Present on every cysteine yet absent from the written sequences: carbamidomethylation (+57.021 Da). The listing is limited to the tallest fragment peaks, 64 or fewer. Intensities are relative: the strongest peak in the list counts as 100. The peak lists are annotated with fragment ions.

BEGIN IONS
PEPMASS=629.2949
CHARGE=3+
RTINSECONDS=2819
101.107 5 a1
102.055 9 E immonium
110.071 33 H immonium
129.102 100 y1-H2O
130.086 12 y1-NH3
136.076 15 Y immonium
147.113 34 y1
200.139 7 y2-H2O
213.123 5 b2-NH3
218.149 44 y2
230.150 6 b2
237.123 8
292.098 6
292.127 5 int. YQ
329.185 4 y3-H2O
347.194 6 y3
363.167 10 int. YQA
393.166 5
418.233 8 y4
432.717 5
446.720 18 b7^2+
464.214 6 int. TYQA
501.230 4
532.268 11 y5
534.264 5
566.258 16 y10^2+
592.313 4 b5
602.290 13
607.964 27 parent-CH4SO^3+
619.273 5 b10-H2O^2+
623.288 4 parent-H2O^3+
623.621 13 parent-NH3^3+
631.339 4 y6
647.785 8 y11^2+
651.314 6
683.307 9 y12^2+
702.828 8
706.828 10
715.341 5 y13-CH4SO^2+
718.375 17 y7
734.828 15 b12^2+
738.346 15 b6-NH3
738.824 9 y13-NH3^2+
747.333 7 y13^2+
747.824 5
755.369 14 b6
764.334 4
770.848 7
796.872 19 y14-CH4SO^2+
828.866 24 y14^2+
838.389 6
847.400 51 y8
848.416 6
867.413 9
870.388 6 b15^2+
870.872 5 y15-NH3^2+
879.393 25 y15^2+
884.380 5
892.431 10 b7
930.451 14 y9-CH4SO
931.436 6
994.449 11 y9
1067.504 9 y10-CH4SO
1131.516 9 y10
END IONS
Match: KTYQAYHM(ox)ESVNAEAK
Conf.: high
Other contenders: none
Formula: C81H124N22O28S
Monoisotopic mass: 1884.8676 Da
Precursor error: -2.5 ppm
Explained intensity: 85%
Bond coverage: 15 of 15
Protein: Rho GTPase-activating protein 4 (ARHGAP4, P98171)
Residues the ladder does not order: none

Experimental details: The sample analysed here came from Homo sapiens. Digestion protease: trypsin. Tandem mass spectra were obtained by HCD.